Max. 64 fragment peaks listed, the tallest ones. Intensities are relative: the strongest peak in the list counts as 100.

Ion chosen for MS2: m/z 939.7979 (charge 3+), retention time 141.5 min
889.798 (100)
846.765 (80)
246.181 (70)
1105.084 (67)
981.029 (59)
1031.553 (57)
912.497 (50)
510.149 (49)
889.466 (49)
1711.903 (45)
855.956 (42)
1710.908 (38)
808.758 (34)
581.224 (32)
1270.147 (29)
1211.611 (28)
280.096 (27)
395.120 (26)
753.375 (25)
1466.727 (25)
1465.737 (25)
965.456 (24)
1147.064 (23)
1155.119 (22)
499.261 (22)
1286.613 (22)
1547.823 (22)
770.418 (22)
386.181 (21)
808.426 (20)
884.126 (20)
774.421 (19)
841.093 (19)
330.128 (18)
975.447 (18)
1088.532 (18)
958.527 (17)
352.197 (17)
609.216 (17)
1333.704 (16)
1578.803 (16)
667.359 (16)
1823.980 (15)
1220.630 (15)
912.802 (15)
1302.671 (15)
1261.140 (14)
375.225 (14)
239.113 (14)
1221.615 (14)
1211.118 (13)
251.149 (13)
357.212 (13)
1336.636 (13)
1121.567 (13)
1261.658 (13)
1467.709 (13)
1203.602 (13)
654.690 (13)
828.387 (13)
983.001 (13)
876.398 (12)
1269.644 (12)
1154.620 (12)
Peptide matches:
#1 C(triox)KDDVFTHLYTLIVRPDNTYEVK	tentative
Interpreted peaks: y22^3 isotope (889.798), y21^3 (846.765), y2 (246.181), y18^2 (1105.084), y16^2 (981.029), y17^2 (1031.553), y15^2 (912.497), b4 (510.149), y22^3 (889.466), y14 isotope (1711.903), y14^2 (855.956), y14 (1710.908), y20^3 isotope (808.758), a5 (581.224), y21^2 isotope (1270.147), b2 (280.096), b3 (395.120), y6 (753.375), y8 (965.456), y19^2 isotope (1155.119), b21^2 (1286.613), y13 (1547.823), int. FTH (386.181), y20^3 (808.426), y13^2 (774.421), int. DDV (330.128), int. THL (352.197), b5 (609.216), y11 (1333.704), y11^2 (667.359), y15 (1823.980), y10 (1220.630), y21-17^2 (1261.140), y3 (375.225), int. TH (239.113), int. HL (251.149), y3-18 (357.212), y9 (1121.567), y10-17 (1203.602), y21^2 (1269.644), y19^2 (1154.620)

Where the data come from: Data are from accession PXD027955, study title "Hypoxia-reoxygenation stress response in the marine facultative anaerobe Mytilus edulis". The sample analysed here came from Mytilus edulis. Conditions of this sample: material: digestive gland mitochondria; extract: phosphoprotein enrichment; treatment: hypoxia-reoxygenation (10 min anoxia, 15 min reoxygenation). Peptides were generated by digestion with trypsin. Acquisition was done on Q Exactive.